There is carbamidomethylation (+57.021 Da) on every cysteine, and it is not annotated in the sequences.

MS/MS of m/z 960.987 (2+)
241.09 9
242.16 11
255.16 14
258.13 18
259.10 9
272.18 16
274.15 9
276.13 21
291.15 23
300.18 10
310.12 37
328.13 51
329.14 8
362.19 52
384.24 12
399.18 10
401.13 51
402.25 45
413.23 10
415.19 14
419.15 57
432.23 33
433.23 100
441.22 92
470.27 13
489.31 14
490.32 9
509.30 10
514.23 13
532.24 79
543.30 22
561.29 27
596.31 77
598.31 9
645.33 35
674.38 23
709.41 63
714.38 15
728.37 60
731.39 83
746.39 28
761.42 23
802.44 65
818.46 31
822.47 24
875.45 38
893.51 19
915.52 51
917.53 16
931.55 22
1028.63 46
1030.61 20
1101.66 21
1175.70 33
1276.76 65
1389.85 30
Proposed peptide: (fo)-ETCLITFLLAGIECPR (very likely, 90%)
Modified residues: formylation on the N-terminus; Calculated mass: 1919.9485 Da; Explained intensity: 53%; From protein: Staphylococcal nuclease domain-containing protein (SND1, A0A671Z3A8); Protein positions: 548-563; Precursor neutral mass: 1919.959 Da; Order taken from the database: E1-T2, P15-R16
Assignments:
272.18	y2
432.23	y3
561.29	y4
674.38	y5
731.39	y6
802.44	y7
915.52	y8
1028.63	y9
1175.70	y10
1276.76	y11
1389.85	y12
259.10	b2
419.15	b3
532.24	b4
645.33	b5
746.39	b6
893.51	b7
255.16	y2-NH3
415.19	y3-NH3
543.30	y4-H2O
714.38	y6-NH3
241.09	b2-H2O
401.13	b3-H2O
514.23	b4-H2O
728.37	b6-H2O
875.45	b7-H2O
1101.66	b9-H2O

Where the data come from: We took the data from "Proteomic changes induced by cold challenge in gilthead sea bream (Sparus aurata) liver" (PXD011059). The sample originates from Sparus aurata. Liver lysed in urea/thiourea/CHAPS buffer with TissueLyser; filter-aided sample preparation (reduction, alkylation, trypsin); nanoLC (NanoAcquity) coupled to Q-TOF Ultima MS/MS; Sequest-HT in Proteome Discoverer; label-free quantification. Sample details: material: liver (pool of three fish); time: t2 (end of 4-week cold maintenance at 11 °C); medium: experimental feed formulation; setting: recirculating aquaculture system tanks; extract: urea/thiourea/CHAPS protein extract, filter-aided tryptic digest. The protease here was trypsin. Instrument = Q-Tof Ultima. Fragment m/z values are accurate only to about 0.5.